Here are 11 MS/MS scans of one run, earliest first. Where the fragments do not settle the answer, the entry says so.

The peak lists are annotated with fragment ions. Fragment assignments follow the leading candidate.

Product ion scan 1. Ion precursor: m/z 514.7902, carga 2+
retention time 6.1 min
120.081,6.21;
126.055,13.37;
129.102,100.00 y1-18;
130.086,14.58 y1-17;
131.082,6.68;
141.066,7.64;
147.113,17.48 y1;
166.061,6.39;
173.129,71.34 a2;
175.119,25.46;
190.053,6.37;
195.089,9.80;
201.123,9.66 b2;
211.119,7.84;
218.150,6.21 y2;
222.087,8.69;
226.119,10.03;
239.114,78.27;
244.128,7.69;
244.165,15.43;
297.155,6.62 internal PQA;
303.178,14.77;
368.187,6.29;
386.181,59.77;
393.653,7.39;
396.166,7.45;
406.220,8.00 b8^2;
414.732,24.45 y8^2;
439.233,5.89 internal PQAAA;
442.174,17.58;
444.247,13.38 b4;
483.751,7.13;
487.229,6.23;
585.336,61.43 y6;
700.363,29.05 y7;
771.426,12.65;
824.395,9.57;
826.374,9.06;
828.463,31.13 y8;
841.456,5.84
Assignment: SIKDPQAAAK
Confidence: near certain
Mods: none
Formula: C44H77N13O15
Matched intensity: 52%
Bond coverage: 5 of 9

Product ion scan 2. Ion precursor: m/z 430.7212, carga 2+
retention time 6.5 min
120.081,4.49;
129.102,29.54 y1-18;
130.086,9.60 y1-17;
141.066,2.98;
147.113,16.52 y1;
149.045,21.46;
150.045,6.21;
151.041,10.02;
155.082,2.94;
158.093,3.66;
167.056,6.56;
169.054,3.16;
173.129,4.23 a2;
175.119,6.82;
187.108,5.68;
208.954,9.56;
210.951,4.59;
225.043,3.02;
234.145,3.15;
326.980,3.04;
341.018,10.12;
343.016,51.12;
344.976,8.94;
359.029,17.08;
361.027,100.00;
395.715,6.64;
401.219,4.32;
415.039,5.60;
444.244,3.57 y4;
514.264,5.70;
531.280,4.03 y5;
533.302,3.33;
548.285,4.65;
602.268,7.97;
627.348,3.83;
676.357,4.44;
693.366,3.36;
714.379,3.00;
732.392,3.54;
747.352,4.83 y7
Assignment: LSESPEAK
Confidence: very likely
Mods: none
Formula: C36H61N9O15
Matched intensity: 17%
Bond coverage: 4 of 7

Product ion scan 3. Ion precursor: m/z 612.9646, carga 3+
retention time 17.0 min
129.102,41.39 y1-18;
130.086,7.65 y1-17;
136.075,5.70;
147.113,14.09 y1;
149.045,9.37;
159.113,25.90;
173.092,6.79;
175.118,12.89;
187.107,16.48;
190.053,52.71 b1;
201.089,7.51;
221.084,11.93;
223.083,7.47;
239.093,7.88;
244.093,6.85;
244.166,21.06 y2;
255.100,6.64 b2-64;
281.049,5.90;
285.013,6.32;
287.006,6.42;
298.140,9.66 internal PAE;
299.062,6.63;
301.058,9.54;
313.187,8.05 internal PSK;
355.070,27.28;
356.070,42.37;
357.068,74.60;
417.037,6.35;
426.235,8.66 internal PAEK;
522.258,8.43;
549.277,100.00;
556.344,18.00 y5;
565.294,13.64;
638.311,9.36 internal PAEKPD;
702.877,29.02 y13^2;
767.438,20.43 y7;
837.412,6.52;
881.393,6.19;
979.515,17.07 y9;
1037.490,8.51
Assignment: (ac)-M(ox)ENPAEKPDPNPSKPK
Confidence: very likely
Mods: acetylation on the N-terminus and oxidation on M1
Formula: C78H125N21O28S
Matched intensity: 37%
Bond coverage: 7 of 15
Taxon: Arabidopsis thaliana

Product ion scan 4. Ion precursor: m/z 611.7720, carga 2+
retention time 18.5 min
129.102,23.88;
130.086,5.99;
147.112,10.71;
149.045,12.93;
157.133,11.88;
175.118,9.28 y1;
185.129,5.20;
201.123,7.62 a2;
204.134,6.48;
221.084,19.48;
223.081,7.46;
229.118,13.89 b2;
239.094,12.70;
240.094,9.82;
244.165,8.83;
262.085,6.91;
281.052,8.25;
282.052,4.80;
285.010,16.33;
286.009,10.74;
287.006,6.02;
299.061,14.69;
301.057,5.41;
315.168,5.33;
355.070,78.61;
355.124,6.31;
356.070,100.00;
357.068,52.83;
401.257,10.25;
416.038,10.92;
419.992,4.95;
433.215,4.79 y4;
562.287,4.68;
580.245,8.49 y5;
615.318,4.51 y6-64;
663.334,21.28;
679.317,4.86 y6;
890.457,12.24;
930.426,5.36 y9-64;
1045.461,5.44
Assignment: LDADEVM(ox)SGNR
Confidence: very likely
Mods: oxidation on M7
Formula: C47H79N15O21S
Matched intensity: 10%
Bond coverage: 5 of 10

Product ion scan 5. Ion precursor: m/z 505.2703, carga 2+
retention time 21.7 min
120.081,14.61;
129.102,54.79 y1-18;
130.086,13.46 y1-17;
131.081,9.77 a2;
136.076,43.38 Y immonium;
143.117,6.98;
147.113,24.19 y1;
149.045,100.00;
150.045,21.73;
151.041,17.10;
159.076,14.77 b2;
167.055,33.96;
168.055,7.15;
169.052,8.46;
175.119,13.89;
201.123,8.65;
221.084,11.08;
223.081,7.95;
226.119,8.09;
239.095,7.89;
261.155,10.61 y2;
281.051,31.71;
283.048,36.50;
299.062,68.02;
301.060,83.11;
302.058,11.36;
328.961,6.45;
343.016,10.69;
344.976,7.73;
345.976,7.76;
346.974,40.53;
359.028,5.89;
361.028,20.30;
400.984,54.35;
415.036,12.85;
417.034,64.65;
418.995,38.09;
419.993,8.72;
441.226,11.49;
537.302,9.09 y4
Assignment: TGSNLYLNK
Confidence: very likely
Mods: none
Formula: C44H72N12O15
Matched intensity: 19%
Bond coverage: 4 of 8

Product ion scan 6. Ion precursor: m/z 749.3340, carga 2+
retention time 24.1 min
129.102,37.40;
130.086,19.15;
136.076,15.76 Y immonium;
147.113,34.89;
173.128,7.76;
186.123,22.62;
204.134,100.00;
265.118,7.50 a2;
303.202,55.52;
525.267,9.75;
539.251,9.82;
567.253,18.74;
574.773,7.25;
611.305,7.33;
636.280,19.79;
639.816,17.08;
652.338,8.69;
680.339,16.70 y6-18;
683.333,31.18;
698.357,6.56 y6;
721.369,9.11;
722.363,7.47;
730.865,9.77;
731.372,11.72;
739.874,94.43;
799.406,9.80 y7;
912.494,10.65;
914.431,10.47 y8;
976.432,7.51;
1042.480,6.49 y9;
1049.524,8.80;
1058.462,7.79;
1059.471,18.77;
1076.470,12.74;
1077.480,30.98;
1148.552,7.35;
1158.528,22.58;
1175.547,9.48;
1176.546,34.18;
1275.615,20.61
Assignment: EYYQDTALDSHR
Confidence: very likely
Mods: none
Formula: C64H92N18O24
Matched intensity: 9%
Bond coverage: 4 of 11

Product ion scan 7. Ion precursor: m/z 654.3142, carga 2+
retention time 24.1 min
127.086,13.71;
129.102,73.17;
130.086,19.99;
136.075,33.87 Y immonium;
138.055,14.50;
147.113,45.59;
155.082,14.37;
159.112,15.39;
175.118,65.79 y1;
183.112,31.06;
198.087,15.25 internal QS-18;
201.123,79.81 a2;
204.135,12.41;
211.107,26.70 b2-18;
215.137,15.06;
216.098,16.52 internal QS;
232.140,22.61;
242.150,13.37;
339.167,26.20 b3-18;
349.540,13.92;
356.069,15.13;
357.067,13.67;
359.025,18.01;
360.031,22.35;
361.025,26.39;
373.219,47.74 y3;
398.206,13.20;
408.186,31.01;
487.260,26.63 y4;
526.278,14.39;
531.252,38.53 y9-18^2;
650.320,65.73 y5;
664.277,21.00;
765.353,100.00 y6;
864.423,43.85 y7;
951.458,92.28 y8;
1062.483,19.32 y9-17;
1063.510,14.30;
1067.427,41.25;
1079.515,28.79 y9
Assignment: EVQSVDYNPTR
Confidence: near certain
Mods: none
Formula: C55H86N16O21
Matched intensity: 58%
Bond coverage: 8 of 10
Taxon: Arabidopsis thaliana

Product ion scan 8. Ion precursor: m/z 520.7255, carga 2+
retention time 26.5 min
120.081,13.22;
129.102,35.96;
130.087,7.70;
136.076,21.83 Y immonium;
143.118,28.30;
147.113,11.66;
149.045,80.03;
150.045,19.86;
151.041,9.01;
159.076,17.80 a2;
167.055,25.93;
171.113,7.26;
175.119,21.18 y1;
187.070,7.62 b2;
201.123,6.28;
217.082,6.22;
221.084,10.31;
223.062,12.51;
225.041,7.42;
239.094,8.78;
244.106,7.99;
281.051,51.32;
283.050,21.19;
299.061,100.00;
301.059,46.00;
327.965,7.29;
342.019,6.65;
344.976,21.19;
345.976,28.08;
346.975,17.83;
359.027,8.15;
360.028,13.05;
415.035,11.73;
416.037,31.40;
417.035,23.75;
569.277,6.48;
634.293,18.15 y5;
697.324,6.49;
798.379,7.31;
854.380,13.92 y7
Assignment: DAGYSGWER
Confidence: very likely
Mods: none
Formula: C45H61N13O16
Matched intensity: 12%
Bond coverage: 3 of 8

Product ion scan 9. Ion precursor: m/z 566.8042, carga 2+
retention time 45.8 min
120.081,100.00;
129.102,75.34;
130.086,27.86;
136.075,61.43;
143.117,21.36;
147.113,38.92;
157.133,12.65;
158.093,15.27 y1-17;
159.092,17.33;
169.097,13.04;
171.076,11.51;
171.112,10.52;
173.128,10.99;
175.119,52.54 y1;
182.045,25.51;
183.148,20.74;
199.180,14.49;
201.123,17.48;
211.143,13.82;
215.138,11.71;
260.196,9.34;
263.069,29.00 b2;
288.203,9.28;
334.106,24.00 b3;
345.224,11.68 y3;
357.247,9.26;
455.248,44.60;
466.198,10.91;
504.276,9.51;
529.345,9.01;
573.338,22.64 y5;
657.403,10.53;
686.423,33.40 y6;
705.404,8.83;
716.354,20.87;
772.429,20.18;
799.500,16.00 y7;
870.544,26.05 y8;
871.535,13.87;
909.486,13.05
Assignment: DM(ox)ALILDVAR
Confidence: near certain
Mods: oxidation on M2
Formula: C48H85N13O16S
Matched intensity: 25%
Bond coverage: 6 of 9

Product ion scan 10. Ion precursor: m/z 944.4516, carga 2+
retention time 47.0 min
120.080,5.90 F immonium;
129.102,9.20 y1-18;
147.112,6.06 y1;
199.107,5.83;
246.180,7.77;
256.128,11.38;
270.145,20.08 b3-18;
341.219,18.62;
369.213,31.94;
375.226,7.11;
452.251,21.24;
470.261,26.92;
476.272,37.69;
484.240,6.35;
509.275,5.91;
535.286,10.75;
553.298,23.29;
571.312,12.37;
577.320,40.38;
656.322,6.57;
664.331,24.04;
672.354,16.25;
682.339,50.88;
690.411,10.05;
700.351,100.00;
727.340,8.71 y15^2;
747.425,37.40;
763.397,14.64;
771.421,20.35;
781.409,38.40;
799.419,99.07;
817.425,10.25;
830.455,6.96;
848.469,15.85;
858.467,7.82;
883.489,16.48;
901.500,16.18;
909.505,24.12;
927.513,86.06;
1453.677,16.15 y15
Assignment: STVFPGGFSGEISSVSSDK
Confidence: toss-up

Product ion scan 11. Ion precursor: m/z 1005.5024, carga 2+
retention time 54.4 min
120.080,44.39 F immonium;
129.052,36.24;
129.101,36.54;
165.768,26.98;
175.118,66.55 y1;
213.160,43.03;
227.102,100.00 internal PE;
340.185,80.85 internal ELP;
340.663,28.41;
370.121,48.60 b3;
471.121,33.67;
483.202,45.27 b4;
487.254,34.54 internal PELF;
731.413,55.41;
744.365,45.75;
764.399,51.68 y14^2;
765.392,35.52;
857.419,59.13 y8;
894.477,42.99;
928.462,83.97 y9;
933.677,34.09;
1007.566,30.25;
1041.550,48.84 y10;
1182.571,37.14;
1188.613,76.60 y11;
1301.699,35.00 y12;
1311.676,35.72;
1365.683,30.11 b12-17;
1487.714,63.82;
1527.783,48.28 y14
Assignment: (pyro)-QEELPELFLAQTGTGTHR
Confidence: very likely
Mods: cyclisation to pyroglutamate on the N-terminus
Formula: C88H136N24O30
Matched intensity: 59%
Bond coverage: 8 of 17
Taxon: Arabidopsis thaliana

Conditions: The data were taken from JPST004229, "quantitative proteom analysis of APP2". Species of origin: Arabidopsis thaliana. The study examines how Rubisco large subunit (RbcL) in Arabidopsis is processed at its N-terminus by chloroplast aminopeptidases (MetAP1C, AMPP2) and the acetyltransferase GNAT7. It asks how disrupting this pathway affects Rubisco assembly, stimulation and stability. This dataset is a quantitative proteome analysis related to AMPP2. Digestion was done with trypsin. Run on Orbitrap Exploris 480, fragmented with HCD.